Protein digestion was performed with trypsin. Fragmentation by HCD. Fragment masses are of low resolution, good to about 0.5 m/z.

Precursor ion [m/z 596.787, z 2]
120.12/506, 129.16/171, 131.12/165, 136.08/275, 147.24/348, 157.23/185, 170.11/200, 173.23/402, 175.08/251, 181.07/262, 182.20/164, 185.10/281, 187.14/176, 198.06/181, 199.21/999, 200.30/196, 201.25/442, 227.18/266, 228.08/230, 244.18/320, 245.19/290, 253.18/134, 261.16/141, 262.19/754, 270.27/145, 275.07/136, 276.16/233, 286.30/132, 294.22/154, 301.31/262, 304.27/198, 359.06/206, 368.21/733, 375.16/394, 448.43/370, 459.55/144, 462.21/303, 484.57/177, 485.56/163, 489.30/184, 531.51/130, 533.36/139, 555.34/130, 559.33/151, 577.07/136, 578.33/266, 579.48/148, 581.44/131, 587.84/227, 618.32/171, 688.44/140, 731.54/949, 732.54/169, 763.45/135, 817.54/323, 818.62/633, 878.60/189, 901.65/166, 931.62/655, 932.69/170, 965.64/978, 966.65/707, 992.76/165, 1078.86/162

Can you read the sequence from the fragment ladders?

The neutral mass of the precursor (m/z 596.787, 2+) is 1191.559 Da.

y ladder (C-terminus first), start = water + proton (19.018):
y1 147.24: +128.22 = K/Q
y3 301.31: +154.07 = a gap consistent with G + P
y4 448.43: +147.12 = F
y ion 731.54: +283.11 = a gap consistent with P + W
y ion 818.62: +87.08 = S
y ion 931.62: +113.00 = L/I
y ion 1078.86: +147.24 = tentatively F, or M(+15.99)
Subtracting the last y ion from MH+: 113.71 = N

b ions: N-terminus first, starting mass one proton (1.007):
b2 262.19: +261.18 = a gap consistent with C(+57.02) + T, or F + N, or M(+15.99) + N
b3 375.16: +112.97 = L/I
b4 462.21: +87.05 = S
b5 559.33: +97.12 = P

b 559.33 plus y 448.43 differs from the neutral mass plus two protons by 185.81 = a gap consistent with W, or A + D, or E + G, or S + V

Result: N{147.24}LSP{185.81}F{154.07}(K/Q), incomplete where a mass is shown. Leu and Ile weigh the same, so both are written L.

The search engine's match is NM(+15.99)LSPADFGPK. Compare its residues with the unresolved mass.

M(+15.99) weighs 147.035, for the gap of 147.24.
AD weighs 186.064, for the gap of 185.81.
GP weighs 154.074, for the gap of 154.07.
The peptide's calculated mass is 1191.559 Da.

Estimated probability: 99%
Labelled peaks:
120.12  immonium F
129.16  y(1)-H2O
147.24  y(1)
227.18  y(2)-NH3
244.18  y(2) or b(2)-H2O
262.19  b(2)
301.31  y(3)
375.16  b(3)
448.43  y(4)
462.21  b(4)
559.33  b(5)
587.84  precursor-H2O++
731.54  y(7)
732.54  y(7) 13C
818.62  y(8)
931.62  y(9)
932.69  y(9) 13C
1078.86  y(10)